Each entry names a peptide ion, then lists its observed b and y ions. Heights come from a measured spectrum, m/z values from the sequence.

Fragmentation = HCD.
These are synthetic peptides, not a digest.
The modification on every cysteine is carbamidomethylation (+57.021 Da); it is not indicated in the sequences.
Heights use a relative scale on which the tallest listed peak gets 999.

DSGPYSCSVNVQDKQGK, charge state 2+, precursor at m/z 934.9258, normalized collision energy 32
147.113 [30] y1
204.134 [360] y2
332.193 [310] y3
357.140 [230] b4
460.288 [639] y4
520.204 [260] b5
575.315 [509] y5
607.236 [190] b6
631.812 [30] y11++
675.328 [280] y12++
703.373 [669] y6
756.859 [30] y13++
767.266 [130] b7
802.442 [380] y7
805.386 [929] y14++
833.896 [999] y15++
854.299 [70] b8
877.412 [719] y16++
916.485 [999] y8
953.367 [130] b9
1015.553 [320] y9
1067.410 [70] b10
1102.585 [669] y10
1166.478 [210] b11
1262.616 [649] y11
1294.537 [20] b12
1349.648 [689] y12
1409.564 [20] b13
1512.711 [100] y13
1665.717 [30] b15

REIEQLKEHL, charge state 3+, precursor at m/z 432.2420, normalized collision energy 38
132.102 [200] y1
269.161 [689] y2
286.151 [749] b2
398.203 [160] y3
399.235 [809] b3
513.783 [90] b8++
526.298 [240] y4
528.278 [999] b4
582.312 [80] b9++
656.336 [390] b5
769.420 [170] b6
897.515 [90] b7
1026.558 [30] b8

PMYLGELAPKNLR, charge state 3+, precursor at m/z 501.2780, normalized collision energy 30
175.119 [100] y1
229.101 [380] b2
288.203 [30] y2
314.200 [460] y5++
349.719 [120] y6++
392.164 [160] b3
402.246 [90] y3
406.261 [150] y7++
470.782 [40] y8++
499.293 [490] y9++
505.248 [40] b4
530.341 [80] y4
555.835 [440] y10++
562.269 [40] b5
627.394 [999] y5
637.367 [819] y11++
691.312 [200] b6
698.431 [320] y6
702.887 [380] y12++
804.396 [70] b7
811.515 [190] y7
875.433 [10] b8
940.557 [50] y8
997.579 [260] y9
1110.663 [50] y10

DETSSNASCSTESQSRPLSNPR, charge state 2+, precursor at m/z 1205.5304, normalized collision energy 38
175.119 [260] y1
245.077 [370] b2
272.172 [619] y2
346.124 [170] b3
386.215 [100] y3
473.247 [120] y4
683.383 [999] y6
705.269 [160] b7
729.868 [130] y13++
809.884 [80] y14++
853.400 [110] y15++
888.918 [160] y16++
945.940 [110] y17++
1032.972 [100] y19++
1083.496 [270] y20++
1118.475 [80] b21++
1141.607 [90] y10
1148.017 [749] y21++

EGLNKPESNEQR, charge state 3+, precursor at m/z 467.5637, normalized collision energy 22
175.119 [40] y1
187.071 [40] b2
216.614 [20] y3++
273.635 [70] y4++
303.178 [220] y2
317.151 [110] y5++
430.199 [330] y7++
432.220 [270] y3
485.235 [130] b9++
494.246 [999] y8++
546.263 [270] y4
551.268 [889] y9++
607.810 [180] y10++
633.295 [250] y5
636.321 [140] y11++
762.338 [30] y6
859.390 [90] y7

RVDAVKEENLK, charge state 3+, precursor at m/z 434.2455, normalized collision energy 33
147.113 [400] y1
260.197 [70] y2
371.204 [599] b3
374.240 [70] y3
380.714 [120] y6++
399.727 [90] b7++
430.248 [30] y7++
442.241 [999] b4
464.248 [90] b8++
465.766 [40] y8++
503.282 [150] y4
521.270 [100] b9++
541.309 [669] b5
632.325 [460] y5
669.404 [100] b6
760.420 [300] y6
798.447 [30] b7
1041.532 [20] b9

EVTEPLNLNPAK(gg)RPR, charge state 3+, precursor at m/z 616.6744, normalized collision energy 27
229.118 [50] b2
330.166 [20] b3
419.754 [10] y6++
476.775 [20] y7++
533.317 [30] y8++
590.339 [90] y9++
646.881 [50] y10++
695.407 [999] y11++
759.929 [130] y12++
810.452 [529] y13++

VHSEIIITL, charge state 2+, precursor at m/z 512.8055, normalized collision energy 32
132.102 [320] y1
233.150 [829] y2
237.135 [230] b2
324.167 [70] b3
340.192 [20] b6++
346.234 [30] y3
453.209 [230] b4
566.293 [759] b5
679.377 [999] b6
792.461 [210] b7
893.509 [30] b8

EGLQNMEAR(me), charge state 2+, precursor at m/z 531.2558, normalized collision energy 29
187.071 [190] b2
189.135 [120] y1
260.172 [280] y2
260.631 [10] y4++
300.155 [60] b3
381.682 [80] y6++
389.214 [400] y3
428.214 [30] b4
438.224 [40] y7++
520.255 [390] y4
634.298 [999] y5
762.356 [569] y6
875.440 [50] y7
932.462 [40] y8

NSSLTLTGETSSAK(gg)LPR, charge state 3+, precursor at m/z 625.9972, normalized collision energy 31
175.119 [90] y1
202.082 [889] b2
272.172 [759] y2
289.114 [180] b3
314.200 [70] y4++
349.719 [50] y5++
385.256 [450] y3
393.235 [100] y6++
402.198 [70] b4
436.751 [60] y7++
487.275 [130] y8++
503.246 [100] b5
551.796 [50] y9++
580.307 [250] y10++
616.330 [50] b6
627.394 [529] y4
630.831 [619] y11++
687.373 [290] y12++
698.431 [559] y5
737.897 [340] y13++
785.463 [869] y6
794.439 [140] y14++
837.955 [90] y15++
872.495 [999] y7
881.471 [60] y16++
973.543 [889] y8
1102.585 [230] y9
1159.607 [639] y10
1260.654 [509] y11
1373.738 [70] y12